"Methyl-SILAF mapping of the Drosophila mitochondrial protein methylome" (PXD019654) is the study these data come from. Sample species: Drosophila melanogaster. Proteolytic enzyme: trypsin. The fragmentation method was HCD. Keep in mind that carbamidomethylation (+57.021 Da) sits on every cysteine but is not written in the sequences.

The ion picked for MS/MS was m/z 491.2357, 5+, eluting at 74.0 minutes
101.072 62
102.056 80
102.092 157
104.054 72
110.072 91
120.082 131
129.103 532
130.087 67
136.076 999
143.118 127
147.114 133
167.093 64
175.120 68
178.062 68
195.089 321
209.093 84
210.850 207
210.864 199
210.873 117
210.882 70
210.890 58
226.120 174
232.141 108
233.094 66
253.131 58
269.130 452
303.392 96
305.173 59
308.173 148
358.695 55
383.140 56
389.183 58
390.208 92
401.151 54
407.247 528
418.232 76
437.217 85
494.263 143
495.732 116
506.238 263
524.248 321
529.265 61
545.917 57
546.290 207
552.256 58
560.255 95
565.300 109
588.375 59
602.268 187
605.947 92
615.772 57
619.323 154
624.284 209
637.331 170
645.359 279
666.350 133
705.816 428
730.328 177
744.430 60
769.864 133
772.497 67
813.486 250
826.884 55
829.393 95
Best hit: GHIESLYNKYQECNDRVNGR
Probability: 99%
PTMs: only the fixed ones
Theoretical neutral mass: 2451.1350 Da
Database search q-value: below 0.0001
Observed mass: 2451.142 Da
Order not shown by the fragments: G1-H2, C13-N14, D15-N18
Explained peaks: 136.08 = imm(Y), 705.82 = y(11)(2+), 195.09 = b(2), 524.25 = b(5), 506.24 = b(5)-H2O, 624.28 = y(10)(2+), 637.33 = b(6), 619.32 = b(6)-H2O, 308.17 = b(3), 769.86 = y(12)(2+), 495.73 = y(8)(2+), 232.14 = y(2), 560.26 = y(9)(2+), 605.95 = y(14)(3+), 110.07 = imm(H), 437.22 = b(4), 102.06 = imm(E), 175.12 = y(1), 167.09 = a(2), 101.07 = imm(Q), 615.77 = y(10)-NH3(2+), 826.88 = y(13)(2+), 358.70 = y(6)(2+)
Further peaks fit a co-eluting peptide: DKLDEEVVQDGVK/3 at m/z 491.92, with 147.11 = y(1), 418.23 = y(4), 546.29 = y(5), 645.36 = y(6), 730.33 = b(6), 744.43 = y(7), 829.39 = b(7)